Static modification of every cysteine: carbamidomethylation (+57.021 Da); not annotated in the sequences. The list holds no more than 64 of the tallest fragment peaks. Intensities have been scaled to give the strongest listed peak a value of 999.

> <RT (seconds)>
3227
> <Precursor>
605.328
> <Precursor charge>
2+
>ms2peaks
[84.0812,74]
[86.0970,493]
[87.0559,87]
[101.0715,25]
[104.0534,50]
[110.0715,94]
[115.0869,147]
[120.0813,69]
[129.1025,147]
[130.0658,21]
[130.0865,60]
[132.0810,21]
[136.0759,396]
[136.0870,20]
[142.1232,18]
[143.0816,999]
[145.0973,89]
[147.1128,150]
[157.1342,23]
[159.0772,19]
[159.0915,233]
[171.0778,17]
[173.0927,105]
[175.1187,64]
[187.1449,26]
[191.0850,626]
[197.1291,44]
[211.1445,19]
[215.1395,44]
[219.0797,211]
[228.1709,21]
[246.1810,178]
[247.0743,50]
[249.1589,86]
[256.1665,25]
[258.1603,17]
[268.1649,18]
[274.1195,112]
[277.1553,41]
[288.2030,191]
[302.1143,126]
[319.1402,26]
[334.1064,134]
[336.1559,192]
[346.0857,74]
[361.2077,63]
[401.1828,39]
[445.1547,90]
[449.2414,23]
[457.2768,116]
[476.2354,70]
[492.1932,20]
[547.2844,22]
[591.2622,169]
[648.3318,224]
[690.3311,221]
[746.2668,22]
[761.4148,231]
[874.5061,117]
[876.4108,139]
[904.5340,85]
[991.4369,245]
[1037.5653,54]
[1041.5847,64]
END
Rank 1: TAYLITSGDLR, probability 0.65; TAYIITSGDLR, probability 0.30
Mass alone cannot separate the I and L versions.
Measured neutral mass: 1208.641 Da
Matched peaks for the first candidate:
86.10	immonium L/I
136.08	immonium Y
761.41	y7
648.33	y6
336.16	b3
288.20	y2
874.51	y8
173.09	b2
145.10	a2
175.12	y1
1037.57	y9
449.24	b4
547.28	y5
Looks chimeric with: SMDWVDDDVK/2 at m/z 605.26, with y1 147.11, b2 219.08, y2 246.18, b3 334.11, y3 361.21, y4 476.24, y5 591.26, y6 690.33, y7 876.41, y8 991.44

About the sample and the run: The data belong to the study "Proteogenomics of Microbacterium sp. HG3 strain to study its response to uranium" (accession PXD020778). In terms of species, the sample is from Microbacterium sp. Digestion enzyme: trypsin. Source instrument: Q Exactive HF.